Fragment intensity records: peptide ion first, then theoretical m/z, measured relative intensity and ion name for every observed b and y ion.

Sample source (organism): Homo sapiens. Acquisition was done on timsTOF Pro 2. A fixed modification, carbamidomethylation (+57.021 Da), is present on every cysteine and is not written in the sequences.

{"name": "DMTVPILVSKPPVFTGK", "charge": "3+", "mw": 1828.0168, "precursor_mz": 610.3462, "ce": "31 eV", "peaks": {"247.075": [69.5, "b2"], "305.182": [40.7, "y3"], "348.122": [78.0, "b3"], "452.250": [39.0, "y4"], "551.319": [37.3, "y5"], "586.856": [71.2, "y11^2"], "643.398": [88.1, "y12^2"], "648.372": [37.3, "y6"], "689.394": [20.3, "b13^2"], "691.924": [100.0, "y13^2"], "741.458": [47.5, "y14^2"], "745.424": [88.1, "y7"], "770.412": [45.8, "b7"], "791.982": [83.1, "y15^2"], "873.519": [37.3, "y8"], "960.551": [86.4, "y9"], "1059.620": [18.6, "y10"]}}

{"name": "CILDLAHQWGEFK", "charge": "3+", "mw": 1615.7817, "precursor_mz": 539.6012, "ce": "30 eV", "peaks": {"274.122": [33.7, "b2"], "294.181": [46.3, "y2"], "423.224": [43.2, "y3"], "466.225": [52.6, "y7^2"], "480.245": [10.5, "y4"], "501.743": [49.5, "y8^2"], "558.285": [62.1, "y9^2"], "615.317": [38.9, "b5"], "615.799": [74.8, "y10^2"], "666.325": [45.3, "y5"], "672.341": [100.0, "y11^2"], "794.383": [11.6, "y6"], "931.442": [42.1, "y7"]}}

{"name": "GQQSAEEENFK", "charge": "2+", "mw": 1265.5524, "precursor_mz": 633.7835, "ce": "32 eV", "peaks": {"294.181": [69.5, "y2"], "314.146": [29.3, "b3"], "401.178": [40.2, "b4"], "408.224": [59.8, "y3"], "472.215": [64.6, "b5"], "537.267": [79.2, "y4"], "666.309": [100.0, "y5"], "730.300": [26.8, "b7"], "795.352": [85.4, "y6"], "866.389": [39.0, "y7"], "953.421": [54.9, "y8"], "1081.480": [58.5, "y9"]}}

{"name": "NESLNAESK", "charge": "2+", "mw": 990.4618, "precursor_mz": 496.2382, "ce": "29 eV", "peaks": {"234.145": [15.2, "y2"], "244.093": [12.4, "b2"], "331.125": [17.7, "b3"], "363.187": [22.0, "y3"], "434.225": [51.2, "y4"], "444.209": [15.5, "b4"], "548.267": [100.0, "y5"], "558.252": [10.6, "b5"], "661.352": [32.6, "y6"], "748.384": [92.2, "y7"], "877.426": [6.8, "y8"]}}

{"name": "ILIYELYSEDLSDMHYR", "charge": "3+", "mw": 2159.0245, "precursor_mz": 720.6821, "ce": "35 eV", "peaks": {"227.175": [93.2, "b2"], "338.182": [27.4, "y2"], "340.259": [39.0, "b3"], "361.158": [37.7, "y5^2"], "404.674": [27.4, "y6^2"], "475.241": [18.5, "y3"], "503.323": [26.7, "b4"], "518.729": [100.0, "y8^2"], "606.282": [24.0, "y4"], "626.767": [23.3, "y10^2"], "632.365": [30.8, "b5"], "708.298": [48.6, "y11^2"], "721.309": [7.5, "y5"], "764.840": [7.5, "y12^2"], "808.341": [8.2, "y6"], "829.362": [37.7, "y13^2"], "910.893": [47.9, "y14^2"], "921.425": [19.2, "y7"], "967.435": [24.7, "y15^2"], "1023.977": [15.8, "y16^2"], "1036.452": [15.8, "y8"], "1252.526": [26.7, "y10"]}}

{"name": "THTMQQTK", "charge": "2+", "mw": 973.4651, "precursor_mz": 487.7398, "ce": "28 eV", "peaks": {"239.114": [79.6, "b2"], "248.160": [65.3, "y2"], "340.162": [61.2, "b3"], "376.219": [46.9, "y3"], "471.202": [27.5, "b4"], "504.278": [100.0, "y4"], "599.261": [22.4, "b5"], "635.318": [26.5, "y5"], "727.319": [20.4, "b6"], "736.366": [25.5, "y6"], "828.367": [41.8, "b7"]}}

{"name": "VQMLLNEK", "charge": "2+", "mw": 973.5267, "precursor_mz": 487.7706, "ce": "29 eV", "peaks": {"228.134": [51.5, "b2"], "276.155": [35.3, "y2"], "390.198": [88.2, "y3"], "472.259": [64.7, "b4"], "503.282": [64.7, "y4"], "585.343": [16.2, "b5"], "616.366": [80.9, "y5"], "747.407": [100.0, "y6"], "875.466": [14.7, "y7"]}}

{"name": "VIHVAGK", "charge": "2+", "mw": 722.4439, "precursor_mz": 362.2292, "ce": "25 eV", "peaks": {"204.134": [15.7, "y2"], "275.171": [64.1, "y3"], "350.219": [57.7, "b3"], "374.240": [63.8, "y4"], "449.287": [20.2, "b4"], "511.299": [100.0, "y5"], "520.324": [9.1, "b5"], "577.346": [10.3, "b6"], "624.383": [16.9, "y6"]}}